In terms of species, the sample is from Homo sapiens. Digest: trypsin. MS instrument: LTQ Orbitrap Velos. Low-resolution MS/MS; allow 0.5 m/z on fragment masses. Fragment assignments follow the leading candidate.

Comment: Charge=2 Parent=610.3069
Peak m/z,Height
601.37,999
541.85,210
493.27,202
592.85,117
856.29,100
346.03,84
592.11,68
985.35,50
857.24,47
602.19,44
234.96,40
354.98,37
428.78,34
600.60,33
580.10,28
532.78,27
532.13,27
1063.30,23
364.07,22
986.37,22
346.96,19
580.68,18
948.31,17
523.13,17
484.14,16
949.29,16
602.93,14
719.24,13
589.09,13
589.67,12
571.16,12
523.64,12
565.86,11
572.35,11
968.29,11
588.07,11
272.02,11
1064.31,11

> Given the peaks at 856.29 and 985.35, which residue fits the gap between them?
That is a gap of 129.06, so it matches glutamate (E) (residue mass 129.04).

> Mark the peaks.
272.02 is y2 +PR, 856.29 is y7, 428.78 is y7^2, 985.35 is y8 +E, 493.27 is y8^2, 541.85 is y9^2 +P, 234.96 is b2 +HP, 364.07 is b3 +E, 948.31 is b8, 532.78 is y9-18^2, 346.03 is b3-18, 601.37 is prec-18^2, 857.24 is y7 iso1, 986.37 is y8 iso1

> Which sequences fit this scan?
HPEHFSGRPR
Assignment confidence: 99%

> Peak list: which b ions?
b2, b3 and b8.